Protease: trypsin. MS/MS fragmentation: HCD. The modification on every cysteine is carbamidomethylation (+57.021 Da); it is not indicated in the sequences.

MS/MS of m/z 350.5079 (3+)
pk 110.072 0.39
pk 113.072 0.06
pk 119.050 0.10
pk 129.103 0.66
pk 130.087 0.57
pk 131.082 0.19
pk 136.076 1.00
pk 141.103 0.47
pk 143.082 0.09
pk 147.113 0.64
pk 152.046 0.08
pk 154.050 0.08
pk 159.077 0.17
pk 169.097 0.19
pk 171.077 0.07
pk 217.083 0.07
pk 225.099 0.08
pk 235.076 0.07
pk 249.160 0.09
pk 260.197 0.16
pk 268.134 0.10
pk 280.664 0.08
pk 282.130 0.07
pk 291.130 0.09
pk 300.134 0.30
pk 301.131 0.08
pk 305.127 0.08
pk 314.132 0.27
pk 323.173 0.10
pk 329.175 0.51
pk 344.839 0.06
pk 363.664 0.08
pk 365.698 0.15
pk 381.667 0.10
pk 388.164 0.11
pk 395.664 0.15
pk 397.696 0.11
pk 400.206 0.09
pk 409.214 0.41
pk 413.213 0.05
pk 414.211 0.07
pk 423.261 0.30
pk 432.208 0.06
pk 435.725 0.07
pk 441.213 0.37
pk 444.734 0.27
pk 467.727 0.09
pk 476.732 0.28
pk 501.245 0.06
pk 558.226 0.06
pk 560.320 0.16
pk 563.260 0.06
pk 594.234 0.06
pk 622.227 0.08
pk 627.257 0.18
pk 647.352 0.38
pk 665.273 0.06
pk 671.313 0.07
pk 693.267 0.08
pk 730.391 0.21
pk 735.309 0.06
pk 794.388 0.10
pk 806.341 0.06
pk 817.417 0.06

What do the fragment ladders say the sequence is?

The precursor has m/z 350.5079 and charge 3+, which gives a neutral mass of 1048.502 Da.

From a start of water plus a proton (19.018), the y ions read from the C-terminal end:
y1 147.113: +128.095 = K
y2 260.197: +113.084 = L/I
y3 423.261: +163.064 = Y
y4 560.320: +137.059 = H
y5 647.352: +87.032 = S
y6 794.388: +147.036 = M(+15.99)
Delta (MH+ - last y): 255.12 = a gap, left open

b ladder as read from the N-terminus, with a proton (1.007) as the base:
b2 169.097: +168.090 = a gap consistent with A + P
b 627.257: +458.160 = a gap, left open
Between the last b ion and the whole peptide (MH+ - H2O): 404.24 = a gap, left open

Given the precursor mass, the b ion at 169.097 and the y ion at 794.388 break bonds that are 87.03 apart: S

Reading, N- to C-terminus: [168.090]SM(ox)SHYLK (unresolved stretches are given as masses). Each L may be isoleucine.

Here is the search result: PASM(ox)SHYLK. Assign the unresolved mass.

168.090 Da is PA, whose residues add up to 168.090.
Total: 1048.501 Da calculated, 1048.502 Da from the precursor.

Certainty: secure
Annotated peaks:
147.113,y1
260.197,y2
423.261,y3
560.320,y4
280.664,y4^2
647.352,y5
794.388,y6
397.696,y6^2
441.213,y7^2
476.732,y8^2
169.097,b2
627.257,b6
314.132,b6^2
395.664,b7^2
129.103,y1-18
130.087,y1-17
730.391,y6-64
365.698,y6-64^2
817.417,y7-64
409.214,y7-64^2
432.208,y7-18^2
444.734,y8-64^2
467.727,y8-18^2
563.260,b6-64
305.127,b6-18^2
141.103,a2
329.175,prec-64^3
131.082,internal AS-28
159.077,internal AS
225.099,internal SH
235.076,internal SM(ox)
301.131,internal HY
388.164,internal SHY
414.211,internal HYL
501.245,internal SHYL
110.072,Imm-H
136.076,Imm-Y